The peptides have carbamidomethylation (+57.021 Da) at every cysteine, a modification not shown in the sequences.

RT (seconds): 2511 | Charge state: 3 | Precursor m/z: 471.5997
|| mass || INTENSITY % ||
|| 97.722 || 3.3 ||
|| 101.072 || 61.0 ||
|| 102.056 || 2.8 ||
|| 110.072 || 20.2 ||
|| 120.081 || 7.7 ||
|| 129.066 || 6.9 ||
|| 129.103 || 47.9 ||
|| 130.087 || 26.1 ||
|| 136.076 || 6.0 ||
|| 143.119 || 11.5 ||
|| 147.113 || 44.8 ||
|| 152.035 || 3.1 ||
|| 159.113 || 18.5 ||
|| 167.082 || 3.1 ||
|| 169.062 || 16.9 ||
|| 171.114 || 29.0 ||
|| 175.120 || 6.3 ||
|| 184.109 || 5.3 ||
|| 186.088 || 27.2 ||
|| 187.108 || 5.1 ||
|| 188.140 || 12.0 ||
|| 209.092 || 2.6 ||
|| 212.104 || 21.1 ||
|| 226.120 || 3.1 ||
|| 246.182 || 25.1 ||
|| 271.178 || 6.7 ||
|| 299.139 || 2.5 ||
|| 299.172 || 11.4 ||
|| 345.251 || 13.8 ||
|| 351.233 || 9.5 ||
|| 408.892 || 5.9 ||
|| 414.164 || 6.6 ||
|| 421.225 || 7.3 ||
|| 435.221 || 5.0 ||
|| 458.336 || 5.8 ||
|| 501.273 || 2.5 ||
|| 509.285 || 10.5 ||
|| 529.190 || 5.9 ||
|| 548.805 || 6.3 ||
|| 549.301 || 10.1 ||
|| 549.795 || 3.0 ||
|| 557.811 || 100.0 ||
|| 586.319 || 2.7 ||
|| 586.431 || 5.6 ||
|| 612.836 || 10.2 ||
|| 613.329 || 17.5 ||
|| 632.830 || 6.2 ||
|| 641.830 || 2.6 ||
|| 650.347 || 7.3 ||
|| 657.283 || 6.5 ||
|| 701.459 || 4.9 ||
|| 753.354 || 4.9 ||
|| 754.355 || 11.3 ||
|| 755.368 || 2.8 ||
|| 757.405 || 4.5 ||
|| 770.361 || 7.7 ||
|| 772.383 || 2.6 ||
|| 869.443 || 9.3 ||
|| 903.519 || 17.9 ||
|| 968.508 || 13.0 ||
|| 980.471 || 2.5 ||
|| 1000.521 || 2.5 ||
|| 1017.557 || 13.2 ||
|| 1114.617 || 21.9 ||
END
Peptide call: LGQPNSDDKIVVK [firm]
Modified residues: none
Chemical formula: C61H105N17O21
Monoisotopic mass: 1411.7671 Da
Intensity explained: 74%
Backbone bonds with an ion: 11 of 12
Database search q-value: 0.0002
Observed mass: 1411.777 Da
Residues the ladder does not order: S6-D7
Explained peaks:
m/z 101.072: immonium Q
m/z 129.103: y1-H2O
m/z 130.087: y1-NH3
m/z 143.119: a2
m/z 147.113: y1
m/z 171.114: b2
m/z 184.109: internal-PN-CO
m/z 186.088: internal-GQ
m/z 212.104: internal-PN
m/z 226.120: internal-QP
m/z 246.182: y2
m/z 271.178: a3
m/z 299.172: b3
m/z 345.251: y3
m/z 351.233: y6^2
m/z 414.164: internal-PNSD
m/z 458.336: y4
m/z 509.285: y9^2
m/z 529.190: internal-PNSDD
m/z 548.805: y10-H2O^2
m/z 549.301: y10-NH3^2
m/z 557.811: y10^2
m/z 586.431: y5
m/z 612.836: y11-H2O^2
m/z 613.329: y11-NH3^2
m/z 650.347: y12^2
m/z 657.283: internal-PNSDDK
m/z 701.459: y6
m/z 903.519: y8
m/z 1017.557: y9
m/z 1114.617: y10

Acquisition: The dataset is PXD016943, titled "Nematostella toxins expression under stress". The sample was obtained from Nematostella vectensis. Experimental condition: material: whole polyps (3 females pooled); strain: North Carolina population; treatment: control (20 °C, normal conditions). Protein cleavage by trypsin. Run on Q Exactive, fragmented with HCD.